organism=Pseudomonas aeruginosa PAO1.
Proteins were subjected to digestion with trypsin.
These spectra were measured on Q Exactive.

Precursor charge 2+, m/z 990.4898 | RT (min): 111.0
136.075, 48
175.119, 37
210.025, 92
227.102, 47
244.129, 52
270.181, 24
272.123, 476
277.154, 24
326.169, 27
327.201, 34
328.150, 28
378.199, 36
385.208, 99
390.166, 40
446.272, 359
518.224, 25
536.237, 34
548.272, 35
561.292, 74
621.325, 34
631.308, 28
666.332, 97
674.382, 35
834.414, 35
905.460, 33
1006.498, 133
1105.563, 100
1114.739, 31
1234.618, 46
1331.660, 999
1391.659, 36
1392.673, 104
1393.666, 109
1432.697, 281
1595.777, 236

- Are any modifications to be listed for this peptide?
  Yes, the peptide has carbamidomethylation on C12 and deamidation on N14.

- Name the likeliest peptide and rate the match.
  DGVIYTPEVTAC[Carbamidomethyl]LN[Deamidated]GITR [almost certain]

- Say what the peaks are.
  y1 (175.119) | y4 (446.272) | y5 (561.292) | y6 (674.382) | y7 (834.414) | y8 (905.460) | y9 (1006.498) | y10 (1105.563) | y11 (1234.618) | y12 (1331.660) | y12²⁺ (666.332) | y13 (1432.697) | y14 (1595.777) | b3 (272.123) | b4 (385.208) | b5 (548.272) | b6-H2O (631.308) | a3 (244.129) | PE internal (227.102) | GVI internal (270.181) | IY internal (277.154) | PEV internal (326.169) | TPE internal (328.150) | imm(Y) (136.075)

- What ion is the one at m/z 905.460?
  The m/z 905.460 peak is y8, meaning the last 8 residues (ACLNGITR), charge 1+.

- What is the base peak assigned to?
  m/z 1331.660 corresponds to y12, i.e. the last 12 residues (PEVTACLNGITR), charge 1+.

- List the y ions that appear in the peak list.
  y1, y4, y5, y6, y7, y8, y9, y10, y11, y12, y13 and y14.